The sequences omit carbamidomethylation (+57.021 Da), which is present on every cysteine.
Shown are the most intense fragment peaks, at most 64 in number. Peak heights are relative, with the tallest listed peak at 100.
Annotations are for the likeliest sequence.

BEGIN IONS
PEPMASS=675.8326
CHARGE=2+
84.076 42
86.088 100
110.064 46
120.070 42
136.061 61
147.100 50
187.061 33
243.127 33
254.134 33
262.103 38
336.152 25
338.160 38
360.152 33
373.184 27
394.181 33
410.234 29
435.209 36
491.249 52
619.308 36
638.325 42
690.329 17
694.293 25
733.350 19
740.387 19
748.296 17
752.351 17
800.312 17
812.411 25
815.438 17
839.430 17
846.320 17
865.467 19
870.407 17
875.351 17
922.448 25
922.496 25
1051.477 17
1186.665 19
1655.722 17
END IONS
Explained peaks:
| m/z | ion |
|---|---|
| 491.249 | y5 |
| 638.325 | y6 |
| 922.448 | y9 |
| 752.351 | y7 |
Suggested sequence: GELEGINFGESAK, 90%
Calculated monoisotopic mass: 1349.6463 Da
Precursor error: +3.2 ppm
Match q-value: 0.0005
Protein: 2,3,4,5-tetrahydropyridine-2,6-dicarboxylate N-acetyltransferase (dapH, O34981)
Location: 28-40
Neutral mass: 1349.651 Da
Order not shown by the fragments: G1-E4, G5-I6, G9-K13

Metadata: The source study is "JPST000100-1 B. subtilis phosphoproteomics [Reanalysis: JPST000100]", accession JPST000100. Species sampled: Bacillus subtilis. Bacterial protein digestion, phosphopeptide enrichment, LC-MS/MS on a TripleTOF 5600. Sample details: extract: phosphopeptide enrichment. The digesting enzyme was trypsin. The instrument was TripleTOF 5600.